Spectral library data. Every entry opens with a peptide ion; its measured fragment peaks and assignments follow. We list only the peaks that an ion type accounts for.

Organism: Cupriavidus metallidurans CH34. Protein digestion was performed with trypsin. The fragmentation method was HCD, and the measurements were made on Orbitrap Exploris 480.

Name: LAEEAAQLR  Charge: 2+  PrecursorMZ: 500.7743
112.09(4.4%) (Imm-R-NH3);
115.09(4.8%) (int(AA-CO));
143.08(4.5%) (int(AA));
157.13(83.4%) (a2);
158.09(10.6%) (y1-NH3);
173.09(14.5%) (int(AE-CO));
175.12(53.3%) (y1);
183.08(4.0%) (int(AE-H2O));
185.13(74.0%) (b2);
200.10(12.2%) (int(AQ));
201.09(19.6%) (int(AE));
231.10(5.5%) (int(EE-CO));
241.08(9.0%) (int(EE-H2O));
259.09(9.1%) (int(EE));
271.17(3.8%) (y2-NH3);
288.20(17.0%) (y2);
312.12(12.3%) (int(AEE-H2O));
314.17(9.4%) (b3);
330.13(9.0%) (int(AEE));
399.24(5.2%) (y3-NH3);
401.17(4.1%) (int(AEEA));
416.26(17.0%) (y3);
470.27(5.3%) (y4-NH3);
487.30(36.8%) (y4);
558.34(68.0%) (y5);
669.37(8.2%) (y6-H2O);
687.38(66.4%) (y6);
798.41(15.1%) (y7-H2O);
799.40(9.7%) (y7-NH3);
816.42(100.0%) (y7);
887.46(64.8%) (y8)
Chance of being right: 99%

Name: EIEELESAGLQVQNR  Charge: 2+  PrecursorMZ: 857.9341
175.12(17.1%) (y1);
215.14(55.3%) (a2);
225.12(20.5%) (b2-H2O);
241.08(18.3%) (int(EE-H2O));
243.13(46.6%) (b2);
259.09(48.7%) (int(EE));
272.14(7.5%) (y2-NH3);
289.16(12.8%) (y2);
354.17(34.9%) (b3-H2O);
372.18(35.0%) (b3);
417.22(22.9%) (y3);
483.21(21.1%) (b4-H2O);
501.22(22.9%) (b4);
516.29(28.5%) (y4);
614.29(6.2%) (b5);
627.33(10.3%) (y5-NH3);
644.35(23.5%) (y5);
757.43(12.5%) (y6);
814.45(72.2%) (y7);
885.49(49.0%) (y8);
972.52(100.0%) (y9);
1083.55(9.8%) (y10-H2O);
1084.54(9.0%) (y10-NH3);
1101.56(71.0%) (y10);
1214.66(33.9%) (y11);
1343.68(13.0%) (y12);
1472.72(17.0%) (y13)
Chance of being right: 99%